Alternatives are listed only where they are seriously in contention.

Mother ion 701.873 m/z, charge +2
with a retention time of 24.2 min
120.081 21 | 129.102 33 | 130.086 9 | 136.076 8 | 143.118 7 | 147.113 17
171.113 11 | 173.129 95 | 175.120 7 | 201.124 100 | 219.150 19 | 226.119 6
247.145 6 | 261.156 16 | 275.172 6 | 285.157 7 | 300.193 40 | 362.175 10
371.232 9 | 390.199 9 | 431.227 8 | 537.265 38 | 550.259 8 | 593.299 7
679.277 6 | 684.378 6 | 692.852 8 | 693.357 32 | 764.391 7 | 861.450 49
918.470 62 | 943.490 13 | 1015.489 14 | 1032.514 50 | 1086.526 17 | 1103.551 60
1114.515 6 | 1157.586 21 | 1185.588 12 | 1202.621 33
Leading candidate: TVVANGPAGVFENK
Chance of being right: 99%
Alternative assignments: n/a
Calculated mass: 1401.7252 Da
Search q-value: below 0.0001
Species: Methanococcus maripaludis
Stretches of unproven order: T1-V2, G9-V10
Ion assignments:
120.081 21 imm. F | 129.102 33 y1-H2O | 130.086 9 y1-NH3 | 136.076 8 n/a | 143.118 7 int(VA-CO) | 147.113 17 y1
171.113 11 int(VA) | 173.129 95 a2 | 175.120 7 n/a | 201.124 100 b2 | 219.150 19 int(VF-CO) | 226.119 6 int(GPA)
247.145 6 int(VF) | 261.156 16 y2 | 275.172 6 n/a | 285.157 7 int(VAN) | 300.193 40 b3 | 362.175 10 n/a
371.232 9 b4 | 390.199 9 y3 | 431.227 8 y8^2 | 537.265 38 y4 | 550.259 8 n/a | 593.299 7 y12-NH3^2
679.277 6 n/a | 684.378 6 n/a | 692.852 8 n/a | 693.357 32 y6 | 764.391 7 y7 | 861.450 49 y8
918.470 62 y9 | 943.490 13 n/a | 1015.489 14 y10-NH3 | 1032.514 50 y10 | 1086.526 17 y11-NH3 | 1103.551 60 y11
1114.515 6 n/a | 1157.586 21 n/a | 1185.588 12 y12-NH3 | 1202.621 33 y12

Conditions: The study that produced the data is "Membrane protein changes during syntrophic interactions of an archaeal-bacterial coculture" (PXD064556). Organisms in this study: Nitratidesulfovibrio vulgaris str. Hildenborough and Methanococcus maripaludis S2. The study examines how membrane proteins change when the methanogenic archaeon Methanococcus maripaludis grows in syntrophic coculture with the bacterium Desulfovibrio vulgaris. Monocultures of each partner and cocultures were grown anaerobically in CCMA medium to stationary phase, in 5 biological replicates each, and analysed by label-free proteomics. The sample: treatment: monoculture; material: whole cells; medium: CCMA medium, anaerobic, 37 °C; time: stationary phase. Digestion enzyme: trypsin. Instrument used: Orbitrap Exploris 480. Fragmentation used: HCD.